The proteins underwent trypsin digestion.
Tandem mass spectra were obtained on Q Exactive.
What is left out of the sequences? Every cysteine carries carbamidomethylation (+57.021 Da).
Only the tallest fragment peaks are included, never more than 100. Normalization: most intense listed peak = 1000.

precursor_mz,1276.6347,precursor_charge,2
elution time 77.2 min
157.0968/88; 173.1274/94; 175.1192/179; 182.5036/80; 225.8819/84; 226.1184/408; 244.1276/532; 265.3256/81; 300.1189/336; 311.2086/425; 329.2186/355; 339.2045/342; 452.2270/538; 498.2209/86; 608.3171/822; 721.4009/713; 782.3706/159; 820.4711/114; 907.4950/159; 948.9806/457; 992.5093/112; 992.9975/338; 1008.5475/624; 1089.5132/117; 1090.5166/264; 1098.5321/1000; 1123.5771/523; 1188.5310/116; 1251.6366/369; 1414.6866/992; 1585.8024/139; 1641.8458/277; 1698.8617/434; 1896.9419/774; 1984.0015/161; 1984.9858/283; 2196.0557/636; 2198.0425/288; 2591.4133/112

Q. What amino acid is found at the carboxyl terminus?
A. The residue is arginine (R).

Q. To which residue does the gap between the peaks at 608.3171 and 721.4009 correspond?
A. The spacing comes out at 113.0838. That corresponds to leucine or isoleucine (L/I), residue mass 113.0841.

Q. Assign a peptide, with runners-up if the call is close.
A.
  VGSIPDSPTGGGIYQDTSVLGVNYR | secure, 99%

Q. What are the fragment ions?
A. 175.1192 (y1) | 452.2270 (y3) | 608.3171 (y5) | 721.4009 (y6) | 820.4711 (y7) | 907.4950 (y8) | 1008.5475 (y9) | 1123.5771 (y10) | 1251.6366 (y11) | 1414.6866 (y12) | 1641.8458 (y15) | 1698.8617 (y16) | 1896.9419 (y18) | 948.9806 (y18++) | 1984.0015 (y19) | 992.5093 (y19++) | 2196.0557 (y21) | 1098.5321 (y21++) | 157.0968 (b2) | 244.1276 (b3) | 1089.5132 (y21-H2O++) | 226.1184 (b3-H2O) | 339.2045 (b4-H2O) | 1984.9858 (b21-NH3) | 2198.0425 (b23-NH3) | 300.1189 (PDS internal) | 498.2209 (PDSPT internal)

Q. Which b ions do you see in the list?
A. b2 and b3.

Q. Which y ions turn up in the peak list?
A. y1, y3, y5, y6, y7, y8, y9, y10, y11, y12, y15, y16, y18, y19 and y21.

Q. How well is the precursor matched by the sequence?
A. The deviation from the calculated m/z of 1276.6350 is -0.2 ppm.